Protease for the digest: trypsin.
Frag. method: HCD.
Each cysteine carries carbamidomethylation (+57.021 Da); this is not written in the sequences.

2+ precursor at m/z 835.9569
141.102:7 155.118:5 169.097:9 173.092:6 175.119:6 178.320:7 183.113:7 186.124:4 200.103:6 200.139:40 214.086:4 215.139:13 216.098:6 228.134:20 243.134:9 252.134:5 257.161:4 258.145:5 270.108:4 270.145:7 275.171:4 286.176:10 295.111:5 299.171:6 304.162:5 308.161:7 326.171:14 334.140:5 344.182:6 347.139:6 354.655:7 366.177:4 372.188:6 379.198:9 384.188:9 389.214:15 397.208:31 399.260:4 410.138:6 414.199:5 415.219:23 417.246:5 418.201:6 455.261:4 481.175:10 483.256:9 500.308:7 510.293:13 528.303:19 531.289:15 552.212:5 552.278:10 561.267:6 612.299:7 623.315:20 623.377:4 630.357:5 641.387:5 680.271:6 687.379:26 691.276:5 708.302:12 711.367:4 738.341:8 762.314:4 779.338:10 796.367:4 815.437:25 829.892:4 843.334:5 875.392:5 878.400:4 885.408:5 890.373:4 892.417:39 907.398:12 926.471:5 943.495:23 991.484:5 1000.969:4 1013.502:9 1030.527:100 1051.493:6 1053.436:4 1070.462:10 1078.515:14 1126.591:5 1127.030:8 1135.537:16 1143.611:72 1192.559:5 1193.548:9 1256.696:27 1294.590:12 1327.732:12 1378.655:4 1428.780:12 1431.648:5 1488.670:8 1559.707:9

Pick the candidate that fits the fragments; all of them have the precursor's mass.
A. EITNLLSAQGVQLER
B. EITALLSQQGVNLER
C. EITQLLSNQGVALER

Best fit: B

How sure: 99%
Ion assignments: 175.119 [y1 +R], 304.162 [y2 +E], 417.246 [y3 +L], 531.289 [y4 +N], 630.357 [y5 +V], 687.379 [y6 +G], 815.437 [y7 +Q], 943.495 [y8 +Q], 1030.527 [y9 +S], 1143.611 [y10 +L], 1256.696 [y11 +L], 1327.732 [y12 +A], 1428.780 [y13 +T], 243.134 [b2 +EI], 344.182 [b3 +T], 415.219 [b4 +A], 528.303 [b5 +L], 641.387 [b6 +L], 926.471 [y8-NH3], 1013.502 [y9-NH3], 1126.591 [y10-NH3], 326.171 [b3-H2O], 397.208 [b4-H2O], 510.293 [b5-H2O], 623.377 [b6-H2O], 215.139 [a2], 500.308 [a5], 173.092 [TA internal], 216.098 [SQ internal], 286.176 [ITA internal], 399.260 [ITAL internal]
Probable second peptide in the scan: NLADFM(ox)AQYPATNVEVAGHTDSVGPDAYNQK (4+), giving 228.134 [b2], 275.171 [y2], 299.171 [b3], 389.214 [y3], 414.199 [b4], 552.278 [y4], 561.267 [b5], 623.315 [y5], 708.302 [b6], 738.341 [y6], 779.338 [b7], 892.417 [y8], 907.398 [b8], 991.484 [y9], 1070.462 [b9], 1078.515 [y10], 1193.548 [y11], 1294.590 [y12], 1431.648 [y13], 1488.670 [y14], 1559.707 [y15]